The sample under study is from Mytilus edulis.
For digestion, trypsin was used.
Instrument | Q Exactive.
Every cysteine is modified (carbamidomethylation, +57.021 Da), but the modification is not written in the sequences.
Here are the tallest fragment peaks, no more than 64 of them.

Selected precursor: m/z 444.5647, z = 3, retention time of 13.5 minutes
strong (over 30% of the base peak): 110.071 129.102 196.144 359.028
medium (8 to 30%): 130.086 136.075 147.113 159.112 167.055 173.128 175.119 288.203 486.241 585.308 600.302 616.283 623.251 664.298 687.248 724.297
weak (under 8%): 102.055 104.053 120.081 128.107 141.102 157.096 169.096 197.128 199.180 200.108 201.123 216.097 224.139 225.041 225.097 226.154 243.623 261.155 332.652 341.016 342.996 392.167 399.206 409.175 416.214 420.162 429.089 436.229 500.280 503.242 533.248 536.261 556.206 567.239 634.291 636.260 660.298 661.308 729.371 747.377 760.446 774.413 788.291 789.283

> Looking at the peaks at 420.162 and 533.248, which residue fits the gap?
Difference 113.086, in line with leucine or isoleucine (L/I) (residue mass 113.084).

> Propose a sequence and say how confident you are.
[Gln->pyro-Glu]-QGNHITLVSHSR, probability 0.99

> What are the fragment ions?
m/z 110.071: H immonium
m/z 486.241: y4
m/z 616.283: b6-H2O
m/z 175.119: y1
m/z 585.308: y5
m/z 420.162: b4
m/z 634.291: b6
m/z 747.377: b7
m/z 533.248: b5
m/z 243.623: y4^2
m/z 729.371: b7-H2O
m/z 399.206: y3
m/z 392.167: a4
m/z 200.108: y3^2

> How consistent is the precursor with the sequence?
The deviation from the calculated m/z of 444.5653 is -1.4 ppm.